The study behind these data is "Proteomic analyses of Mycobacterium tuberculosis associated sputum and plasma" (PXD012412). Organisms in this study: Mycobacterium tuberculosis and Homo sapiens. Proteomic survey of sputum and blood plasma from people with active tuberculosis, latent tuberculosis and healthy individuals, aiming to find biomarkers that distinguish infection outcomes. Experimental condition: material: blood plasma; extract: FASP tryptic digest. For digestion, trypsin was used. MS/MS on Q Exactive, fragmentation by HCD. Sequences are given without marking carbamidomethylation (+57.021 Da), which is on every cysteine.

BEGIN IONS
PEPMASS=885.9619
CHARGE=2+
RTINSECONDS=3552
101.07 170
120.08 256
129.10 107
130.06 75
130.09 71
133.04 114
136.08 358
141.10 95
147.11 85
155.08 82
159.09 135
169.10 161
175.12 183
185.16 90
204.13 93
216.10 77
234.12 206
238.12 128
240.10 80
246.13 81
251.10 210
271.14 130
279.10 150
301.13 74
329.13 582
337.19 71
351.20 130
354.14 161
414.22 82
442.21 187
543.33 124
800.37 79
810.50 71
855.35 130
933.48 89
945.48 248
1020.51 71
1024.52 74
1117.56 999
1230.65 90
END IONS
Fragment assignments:
ion	m/z
y(1)	175.12
y(8)	933.48
y(9)	1020.51
y(10)	1117.56
y(11)	1230.65
a(2)	185.16
internal PAC	329.13
internal IPAC	442.21
imm C(cam)	133.04
imm Y	136.08
Top candidate: VIPACLPSPNYVVADR (90%)
Modifications: only the fixed ones
Formula: C79H127N21O23S
Backbone bonds with an ion: 5 of 15
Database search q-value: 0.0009
Organism: Homo sapiens
Precursor neutral mass: 1769.909 Da
Residues whose order the peaks leave open: V1-C5, P9-D15